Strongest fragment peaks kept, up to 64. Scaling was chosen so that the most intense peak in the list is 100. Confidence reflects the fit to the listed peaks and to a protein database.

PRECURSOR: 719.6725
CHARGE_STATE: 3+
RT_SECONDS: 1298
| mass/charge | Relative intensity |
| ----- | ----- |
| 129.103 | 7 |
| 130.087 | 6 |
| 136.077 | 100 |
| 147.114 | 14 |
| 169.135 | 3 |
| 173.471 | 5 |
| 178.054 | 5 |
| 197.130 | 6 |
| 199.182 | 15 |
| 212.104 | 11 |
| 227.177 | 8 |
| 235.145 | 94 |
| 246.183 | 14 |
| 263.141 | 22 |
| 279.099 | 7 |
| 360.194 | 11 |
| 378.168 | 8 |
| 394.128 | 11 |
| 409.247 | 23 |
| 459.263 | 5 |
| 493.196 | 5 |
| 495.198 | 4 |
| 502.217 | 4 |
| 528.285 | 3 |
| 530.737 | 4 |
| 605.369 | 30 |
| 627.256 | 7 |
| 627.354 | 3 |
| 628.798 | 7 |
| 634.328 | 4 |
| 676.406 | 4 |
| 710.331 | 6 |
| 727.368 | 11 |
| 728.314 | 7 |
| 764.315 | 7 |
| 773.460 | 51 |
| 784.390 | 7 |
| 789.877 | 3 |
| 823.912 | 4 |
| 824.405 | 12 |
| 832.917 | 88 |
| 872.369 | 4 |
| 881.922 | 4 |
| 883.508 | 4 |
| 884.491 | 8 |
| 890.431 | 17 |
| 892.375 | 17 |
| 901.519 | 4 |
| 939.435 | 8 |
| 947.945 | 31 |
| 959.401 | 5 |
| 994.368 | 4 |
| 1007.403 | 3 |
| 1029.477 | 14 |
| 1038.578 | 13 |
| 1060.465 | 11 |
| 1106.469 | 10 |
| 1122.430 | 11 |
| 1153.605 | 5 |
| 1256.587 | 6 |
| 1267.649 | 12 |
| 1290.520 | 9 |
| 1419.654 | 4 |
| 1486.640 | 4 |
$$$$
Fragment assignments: 147.114 is y1 +K, 246.183 is y2 +V, 409.247 is y3 +Y, 605.369 is y5 +PV, 676.406 is y6 +A, 773.460 is y7 +P, 901.519 is y8 +Q, 1038.578 is y9 +H, 1153.605 is y10 +D, 1267.649 is y11 +N, 634.328 is y11^2, 727.368 is y12^2 +W, 784.390 is y13^2 +N, 832.917 is y14^2 +P, 890.431 is y15^2 +D, 947.945 is y16^2 +D, 1029.477 is y17^2 +Y, 263.141 is b2 +VY, 378.168 is b3 +D, 493.196 is b4 +D, 129.103 is y1-H2O, 130.087 is y1-NH3, 884.491 is y8-NH3, 823.912 is y14-H2O^2, 824.405 is y14-NH3^2, 881.922 is y15-NH3^2, 939.435 is y16-NH3^2, 872.369 is b7-H2O, 235.145 is a2, 169.135 is internal PV-CO, 197.130 is internal PV, 212.104 is internal PN, 279.099 is internal YD, 360.194 is internal PVY, 394.128 is internal YDD, 459.263 is internal PVYV, 495.198 is internal NDHQ, 528.285 is internal PAPVY, 627.256 is internal PNWND, 627.354 is internal PAPVYV, 764.315 is internal PNWNDH, 136.077 is Y immonium
Proposed peptides:
* VYDDPNWNDHQPAPVYVK (0.99)
Elemental formula: C99H137N25O30; Mass error: -0.3 ppm; Matched intensity: 82%; Backbone bonds with an ion: 16 of 17; Protein match: Hydrazine synthase subunit alpha (kuste2861, Q1Q0T2); Residues: 401-418; Precursor neutral mass: 2155.996 Da; Order taken from the database: P14-V15

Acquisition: Sample species: Candidatus Kuenenia stuttgartensis. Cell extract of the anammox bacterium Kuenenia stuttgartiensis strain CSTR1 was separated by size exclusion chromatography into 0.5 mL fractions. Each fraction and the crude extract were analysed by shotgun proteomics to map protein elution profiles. Sample conditions: run type: fraction series; strain: CSTR1; material: cell extract; extract: size exclusion fraction F18 (0.5 mL); fraction: F18. Protein cleavage by trypsin. Mass spectrometer: Orbitrap Fusion. Fragmentation method: HCD.